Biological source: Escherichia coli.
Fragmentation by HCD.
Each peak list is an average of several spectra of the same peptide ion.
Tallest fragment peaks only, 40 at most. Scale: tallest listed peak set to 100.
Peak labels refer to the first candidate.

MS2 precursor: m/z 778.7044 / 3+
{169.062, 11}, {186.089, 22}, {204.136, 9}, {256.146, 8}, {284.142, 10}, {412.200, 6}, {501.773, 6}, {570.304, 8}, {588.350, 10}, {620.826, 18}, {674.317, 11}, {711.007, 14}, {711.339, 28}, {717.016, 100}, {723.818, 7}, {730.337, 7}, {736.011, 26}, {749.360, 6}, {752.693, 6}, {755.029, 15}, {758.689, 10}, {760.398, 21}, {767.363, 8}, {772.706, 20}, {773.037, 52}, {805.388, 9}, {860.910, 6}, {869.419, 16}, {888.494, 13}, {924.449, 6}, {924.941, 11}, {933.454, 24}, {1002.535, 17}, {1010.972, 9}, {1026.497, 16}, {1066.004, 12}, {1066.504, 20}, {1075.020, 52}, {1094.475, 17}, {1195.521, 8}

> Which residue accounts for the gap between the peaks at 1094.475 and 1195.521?
Gap of 101.046 observed, consistent with residue mass 101.048 for threonine (T).

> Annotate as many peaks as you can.
204.136 y2, 588.350 y5, 760.398 y7, 888.494 y8, 1002.535 y9, 501.773 y9^2, 570.304 y10^2, 620.826 y11^2, 805.388 y14^2, 869.419 y15^2, 933.454 y16^2, 1026.497 y17^2, 1075.020 y18^2, 717.016 y18^3, 755.029 y19^3, 186.089 b2, 1094.475 b9, 1195.521 b10, 723.818 b12^2, 1066.004 b18^2, 860.910 y15-NH3^2, 924.449 y16-H2O^2, 924.941 y16-NH3^2, 1066.504 y18-NH3^2, 169.062 b2-NH3, 772.706 precursor-H2O^3, 773.037 precursor-NH3^3, 256.146 int. PW-CO, 284.142 int. PW, 412.200 int. PWQ

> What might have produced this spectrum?
ANPWQQFAETHNKGDRVEGK plus a sodium ion in place of a proton (+21.982 Da), site not determined [99%]